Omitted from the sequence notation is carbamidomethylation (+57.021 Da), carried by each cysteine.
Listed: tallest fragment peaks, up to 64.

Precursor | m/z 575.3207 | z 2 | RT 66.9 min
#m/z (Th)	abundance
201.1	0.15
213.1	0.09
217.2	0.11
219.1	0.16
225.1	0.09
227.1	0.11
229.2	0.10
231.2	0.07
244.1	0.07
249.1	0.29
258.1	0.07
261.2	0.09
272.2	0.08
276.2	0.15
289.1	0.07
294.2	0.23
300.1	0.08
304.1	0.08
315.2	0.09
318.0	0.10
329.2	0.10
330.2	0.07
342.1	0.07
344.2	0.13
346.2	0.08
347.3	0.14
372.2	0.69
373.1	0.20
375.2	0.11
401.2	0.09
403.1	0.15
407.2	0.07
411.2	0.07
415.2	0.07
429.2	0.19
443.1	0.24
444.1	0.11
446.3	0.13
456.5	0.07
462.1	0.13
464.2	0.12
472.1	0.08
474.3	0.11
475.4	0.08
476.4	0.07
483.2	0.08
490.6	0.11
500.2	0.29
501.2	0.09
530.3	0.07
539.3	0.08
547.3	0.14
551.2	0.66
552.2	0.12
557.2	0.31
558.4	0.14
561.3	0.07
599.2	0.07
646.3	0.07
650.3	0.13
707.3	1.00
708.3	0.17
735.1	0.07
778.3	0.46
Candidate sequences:
- [Gln->pyro-Glu]-QLFAGVSGLFK | near certain, 99%
PTMs: cyclisation to pyroglutamate on the N-terminus; Precursor mass error: +3.3 ppm; Intensity explained: 50%; Bonds covered: 8 of 10; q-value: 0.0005; Protein match: Polyketide synthase PksJ (pksJ, P40806); Protein positions: 2768-2778; Organism: Bacillus subtilis
Assigned peaks: 707.3 is y7 | 372.2 is b3 | 551.2 is y5 | 778.3 is y8 | 500.2 is b5 | 443.1 is b4 | 294.2 is y2 | 373.1 is b3 isotope | 708.3 is y7 isotope | 650.3 is y6 | 552.2 is y5 isotope | 464.2 is y4 | 501.2 is b5 isotope | 225.1 is b2 | 483.2 is b5-NH3 | 472.1 is a5 | 407.2 is y3 | 599.2 is b6 | 415.2 is a4

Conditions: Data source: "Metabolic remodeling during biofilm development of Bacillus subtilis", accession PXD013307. This sample is of Bacillus subtilis subsp. subtilis NCIB 3610 = ATCC 6051 = DSM 10 origin. Experimental condition: strain: NCIB 3610; material: pellicle biofilm cells; time: 28 h. The protease here was trypsin. The spectra were recorded with HCD fragmentation. Fragment tolerance: 0.5 m/z.